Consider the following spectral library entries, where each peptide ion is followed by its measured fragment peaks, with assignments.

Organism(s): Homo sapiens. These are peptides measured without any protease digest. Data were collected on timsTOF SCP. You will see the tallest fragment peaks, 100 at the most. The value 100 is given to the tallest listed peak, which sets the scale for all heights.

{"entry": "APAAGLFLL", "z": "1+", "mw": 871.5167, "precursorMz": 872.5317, "mz": [233.165, 237.188, 240.136, 242.154, 261.158, 268.166, 272.152, 274.219, 283.174, 285.195, 297.158, 311.173, 313.187, 318.182, 323.183, 327.140, 339.202, 340.202, 344.194, 347.175, 353.224, 355.239, 358.213, 361.226, 368.193, 379.237, 382.247, 389.220, 392.250, 403.262, 404.283, 410.240, 413.214, 414.218, 415.228, 431.259, 436.252, 440.321, 444.223, 453.283, 458.239, 460.255, 463.265, 470.238, 474.309, 481.278, 496.263, 502.303, 505.342, 512.285, 515.255, 528.311, 529.318, 531.292, 539.299, 545.343, 549.345, 555.347, 557.306, 562.356, 573.339, 582.353, 583.328, 587.386, 594.371, 600.350, 610.340, 616.383, 626.368, 628.344, 633.395, 640.390, 642.393, 643.399, 652.402, 654.386, 658.429, 664.303, 670.393, 674.240, 695.429, 696.408, 697.397, 703.366, 713.436, 723.409, 736.508, 741.428, 759.436, 768.227, 772.249, 801.486, 811.549, 812.433, 826.519, 829.457, 836.281, 854.408, 854.513, 874.438], "i": [1, 1, 8, 4, 3, 1, 1, 2, 1, 4, 16, 9, 7, 11, 2, 2, 3, 8, 2, 1, 1, 2, 1, 3, 16, 3, 19, 17, 8, 2, 3, 23, 2, 3, 5, 8, 5, 2, 2, 42, 2, 14, 8, 6, 8, 84, 1, 22, 2, 1, 4, 5, 10, 5, 3, 4, 4, 2, 32, 4, 18, 3, 11, 3, 2, 50, 6, 2, 1, 100, 10, 1, 1, 6, 2, 1, 1, 1, 26, 1, 2, 7, 3, 1, 32, 7, 1, 79, 2, 2, 1, 17, 1, 1, 1, 3, 1, 3, 11, 3], "assignment": ["internal LF-CO", "", "b3", "internal AGL", "internal LF", "", "", "", "a4", "", "internal PAAG", "b4", "internal AAGL", "internal GLF", "", "", "", "a5", "", "", "", "", "", "", "b5", "", "", "internal AGLF", "y3", "", "", "internal PAAGL", "", "", "", "internal GLFL", "", "", "", "a6", "", "", "b6-H2O", "", "", "b6", "", "", "y4", "", "", "", "", "", "", "", "", "", "internal PAAGLF", "y5", "", "", "", "", "", "a7", "b7-H2O", "", "", "b7", "y6", "", "", "", "", "", "", "", "", "", "", "", "", "", "a8", "b8-H2O", "", "b8", "", "", "", "y8", "", "", "", "", "", "", "parent-H2O", ""]}
Assignment confidence: near certain, 99%

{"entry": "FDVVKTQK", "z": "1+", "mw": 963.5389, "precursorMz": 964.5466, "mz": [240.135, 263.108, 275.173, 315.186, 341.183, 358.212, 362.174, 364.182, 378.081, 408.223, 433.248, 447.267, 449.288, 461.242, 470.789, 486.293, 493.302, 504.312, 508.274, 516.281, 533.253, 559.361, 569.312, 571.306, 573.288, 576.309, 588.087, 588.716, 589.341, 603.387, 604.306, 612.381, 628.435, 636.129, 662.293, 662.382, 668.364, 672.376, 680.368, 684.405, 685.430, 686.367, 690.380, 707.411, 790.457, 817.448, 818.438, 834.425, 868.485, 921.539, 946.397, 948.413, 949.488, 952.417, 966.374], "i": [11, 23, 12, 20, 28, 37, 18, 10, 6, 19, 33, 20, 12, 28, 5, 12, 16, 31, 13, 17, 18, 22, 17, 13, 17, 16, 16, 9, 27, 6, 7, 22, 15, 6, 11, 29, 12, 23, 14, 10, 20, 10, 100, 23, 19, 23, 13, 25, 21, 10, 13, 25, 8, 4, 17], "assignment": ["", "b2", "y2", "", "", "y3-H2O", "b3", "", "", "", "a4", "", "", "b4", "", "y4-H2O", "", "y4", "", "", "", "", "", "b5-H2O", "", "", "", "", "b5", "y5", "", "", "", "", "", "a6", "", "b6-H2O", "", "", "y6-NH3", "", "b6", "", "a7", "y7", "b7", "", "", "", "", "", "", "", ""]}
Assignment confidence: near certain, 99%

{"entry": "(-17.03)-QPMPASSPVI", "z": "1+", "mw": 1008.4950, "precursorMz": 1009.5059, "mz": [231.065, 272.140, 284.164, 325.154, 328.224, 340.134, 343.171, 344.118, 349.112, 355.161, 357.254, 369.168, 371.196, 385.183, 387.202, 390.167, 394.198, 409.192, 410.292, 415.255, 421.114, 433.224, 437.187, 440.226, 443.230, 456.189, 466.064, 466.265, 474.217, 476.227, 479.197, 480.231, 482.223, 484.208, 491.209, 505.196, 508.222, 512.084, 526.250, 530.170, 539.281, 549.251, 550.246, 562.226, 567.258, 577.248, 587.304, 588.232, 590.245, 595.252, 597.286, 603.290, 606.250, 615.293, 619.309, 622.335, 634.354, 636.285, 646.268, 651.319, 652.367, 654.296, 664.277, 670.380, 682.290, 690.312, 701.314, 706.339, 717.359, 721.330, 722.324, 724.317, 734.385, 744.239, 744.353, 749.311, 756.254, 761.327, 762.252, 776.358, 794.382, 832.396, 834.416, 842.386, 852.376, 861.389, 863.429, 866.392, 874.349, 878.390, 892.414, 909.401, 948.448, 964.500, 965.411, 972.466, 990.471, 991.371, 991.485, 993.494], "i": [1, 2, 3, 6, 20, 13, 5, 3, 1, 2, 1, 4, 2, 1, 3, 4, 2, 36, 1, 11, 1, 2, 42, 3, 1, 3, 2, 5, 3, 2, 2, 46, 2, 2, 3, 5, 100, 2, 3, 2, 8, 2, 8, 3, 4, 23, 9, 2, 4, 15, 7, 2, 7, 3, 3, 2, 6, 5, 16, 2, 5, 4, 27, 33, 6, 2, 2, 4, 5, 3, 2, 1, 4, 1, 2, 6, 1, 8, 1, 2, 4, 2, 1, 1, 2, 3, 2, 2, 1, 3, 3, 4, 2, 2, 3, 2, 2, 2, 13, 2], "assignment": ["", "", "internal SPV", "", "y3", "b3", "", "", "", "", "", "", "internal SSPV", "", "", "", "", "a4", "", "y4", "", "", "b4", "", "", "", "", "", "", "", "", "a5", "", "", "", "", "b5", "", "", "", "internal PASSPV", "", "", "", "a6", "b6-H2O", "", "", "", "b6", "", "", "", "", "", "", "", "", "", "", "y7-H2O", "a7", "b7-H2O", "y7", "b7", "", "", "", "", "", "", "", "", "", "", "", "", "b8-H2O", "", "", "", "", "", "", "", "b9-NH3", "", "", "", "", "", "", "", "", "", "", "", "", "parent-H2O", ""]}
Assignment confidence: near certain, 99%

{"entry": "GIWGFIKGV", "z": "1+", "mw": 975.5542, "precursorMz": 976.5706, "mz": [229.020, 244.107, 261.133, 284.203, 287.142, 290.188, 297.230, 303.208, 319.185, 340.168, 346.155, 348.208, 357.191, 362.961, 363.180, 364.365, 372.194, 374.154, 375.205, 391.179, 414.217, 415.213, 416.276, 418.977, 419.180, 420.229, 432.245, 435.587, 448.199, 452.071, 454.307, 457.213, 459.244, 461.290, 462.683, 465.220, 476.268, 479.209, 482.278, 488.285, 503.298, 504.260, 516.257, 517.262, 518.219, 526.307, 533.285, 543.269, 544.281, 554.274, 560.520, 561.282, 563.354, 564.333, 573.288, 601.361, 602.357, 612.381, 616.258, 617.387, 620.379, 620.456, 628.272, 646.374, 647.362, 661.383, 668.184, 671.352, 674.368, 683.342, 689.370, 732.405, 806.457, 814.469, 826.421, 847.433, 859.491, 863.449, 887.455, 919.553, 930.028, 959.445, 959.558, 981.424], "i": [1, 14, 6, 8, 12, 8, 5, 23, 5, 6, 5, 8, 13, 7, 28, 2, 7, 6, 10, 8, 21, 9, 9, 2, 9, 4, 9, 2, 12, 4, 7, 10, 11, 8, 4, 7, 17, 2, 12, 37, 5, 24, 7, 19, 3, 6, 61, 12, 2, 2, 3, 46, 17, 5, 6, 18, 4, 5, 9, 5, 11, 6, 8, 73, 18, 5, 6, 8, 100, 4, 11, 8, 27, 5, 4, 13, 40, 5, 13, 8, 8, 9, 9, 2], "assignment": ["", "", "", "", "", "", "", "y3", "", "", "", "", "b3", "", "", "", "", "", "", "internal WGF", "b4", "b4 iso1", "y4", "", "", "", "", "", "", "", "", "", "", "", "", "", "", "", "", "", "", "internal IWGF", "", "", "", "", "a5", "b5-H2O", "b5-H2O iso1", "", "", "b5", "y5", "", "", "", "", "", "", "", "y6", "", "", "a6", "", "", "", "", "b6", "", "", "", "y7", "", "", "", "b8", "", "", "y8", "", "", "parent-NH3", ""]}
Assignment confidence: near certain, 99%

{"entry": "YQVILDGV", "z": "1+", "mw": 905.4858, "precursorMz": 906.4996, "mz": [229.133, 258.076, 264.134, 275.104, 286.142, 290.136, 292.131, 324.202, 326.246, 341.220, 342.206, 346.178, 357.211, 360.194, 363.204, 369.218, 374.176, 385.212, 391.200, 403.221, 405.215, 407.160, 410.282, 437.277, 441.272, 454.301, 459.265, 464.179, 474.214, 476.289, 487.259, 489.317, 498.294, 502.232, 504.283, 511.258, 516.305, 518.301, 520.249, 529.284, 547.287, 551.326, 552.300, 559.314, 562.287, 563.257, 569.336, 572.345, 577.263, 583.327, 589.372, 597.361, 600.337, 601.307, 615.370, 617.367, 619.311, 633.337, 644.350, 658.324, 662.317, 676.333, 686.385, 704.397, 714.380, 715.376, 732.395, 743.431, 744.417, 757.378, 761.422, 775.396, 789.418, 860.471, 871.464, 888.486], "i": [1, 2, 5, 3, 1, 3, 44, 1, 3, 4, 2, 1, 2, 2, 2, 2, 2, 5, 100, 11, 10, 1, 1, 2, 12, 3, 4, 1, 1, 18, 4, 2, 5, 1, 84, 1, 27, 11, 1, 2, 2, 1, 3, 2, 1, 2, 5, 5, 2, 1, 13, 4, 2, 5, 15, 35, 6, 4, 4, 2, 2, 9, 2, 1, 1, 2, 28, 2, 4, 2, 3, 3, 11, 2, 4, 7], "assignment": ["", "", "a2", "", "internal LDG", "y3", "b2", "", "internal VIL", "internal QVI", "internal ILD", "", "", "", "a3", "", "", "y4-H2O", "b3", "y4", "", "", "", "", "internal VILD", "internal QVIL", "", "", "", "a4", "b4-NH3", "", "y5-H2O", "", "b4", "", "y5", "", "", "", "", "", "", "", "", "", "", "", "", "", "a5", "y6-H2O", "b5-NH3", "", "y6", "b5", "", "", "", "", "", "", "", "a6", "b6-H2O", "b6-NH3", "b6", "y7", "", "", "a7", "", "b7", "", "", "parent-H2O"]}
Assignment confidence: near certain, 99%